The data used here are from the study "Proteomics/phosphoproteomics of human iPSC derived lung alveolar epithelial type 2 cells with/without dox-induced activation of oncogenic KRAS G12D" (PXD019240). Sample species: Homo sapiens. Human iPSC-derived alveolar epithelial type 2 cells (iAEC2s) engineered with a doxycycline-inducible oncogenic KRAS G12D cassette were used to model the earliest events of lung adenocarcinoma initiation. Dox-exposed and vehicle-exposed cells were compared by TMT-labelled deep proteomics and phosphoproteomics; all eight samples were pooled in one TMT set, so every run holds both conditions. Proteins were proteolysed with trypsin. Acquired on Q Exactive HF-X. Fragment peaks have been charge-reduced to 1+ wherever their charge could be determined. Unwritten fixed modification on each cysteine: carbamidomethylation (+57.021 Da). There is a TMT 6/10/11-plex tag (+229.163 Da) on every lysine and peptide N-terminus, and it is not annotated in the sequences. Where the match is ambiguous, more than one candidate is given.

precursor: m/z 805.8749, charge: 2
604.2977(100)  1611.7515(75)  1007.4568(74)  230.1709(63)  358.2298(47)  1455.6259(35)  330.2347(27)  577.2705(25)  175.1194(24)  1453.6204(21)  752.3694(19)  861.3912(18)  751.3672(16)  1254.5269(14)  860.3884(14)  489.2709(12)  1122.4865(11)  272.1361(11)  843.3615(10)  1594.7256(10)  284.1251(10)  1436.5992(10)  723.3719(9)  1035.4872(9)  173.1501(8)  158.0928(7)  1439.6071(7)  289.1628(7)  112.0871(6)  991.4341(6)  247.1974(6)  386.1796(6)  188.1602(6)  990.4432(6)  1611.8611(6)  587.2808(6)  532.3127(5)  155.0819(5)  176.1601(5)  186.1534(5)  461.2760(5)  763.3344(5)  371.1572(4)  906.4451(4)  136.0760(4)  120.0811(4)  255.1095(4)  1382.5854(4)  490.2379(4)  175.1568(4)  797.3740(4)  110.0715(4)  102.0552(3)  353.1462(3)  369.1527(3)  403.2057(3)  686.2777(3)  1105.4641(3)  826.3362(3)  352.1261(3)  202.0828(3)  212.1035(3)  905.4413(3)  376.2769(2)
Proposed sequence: QMDFPGESSNNR, 99%
PTMs: only the fixed ones | Molecular formula: C63[13C]4H104N19[15N]O24S | Calculated monoisotopic mass: 1609.7358 Da | Precursor mass error: -0.3 ppm | Source protein: Zinc finger protein 638 (ZNF638, Q14966) | Location: 271-282 | Organism: Homo sapiens
Labelled peaks: E immonium = 102.0552; R-NH3 immonium = 112.0871; F immonium = 120.0811; PG internal = 155.0819; y1-NH3 = 158.0928; y1 = 175.1194; SN internal = 202.0828; whole tag = 230.1709; y2-NH3 = 272.1361; PGE internal = 284.1251; y2 = 289.1628; a1 = 330.2347; b1 = 358.2298; PGES internal = 371.1572; y3-NH3 = 386.1796; y3 = 403.2057; a2 = 461.2760; b2 = 489.2709; y4 = 490.2379; y5 = 577.2705; b3 = 604.2977; a4 = 723.3719; b4 = 751.3672; y7 = 763.3344; y8-NH3 = 843.3615; y8 = 860.3884; b6 = 905.4413; y9 = 1007.4568; y10-NH3 = 1105.4641; y10 = 1122.4865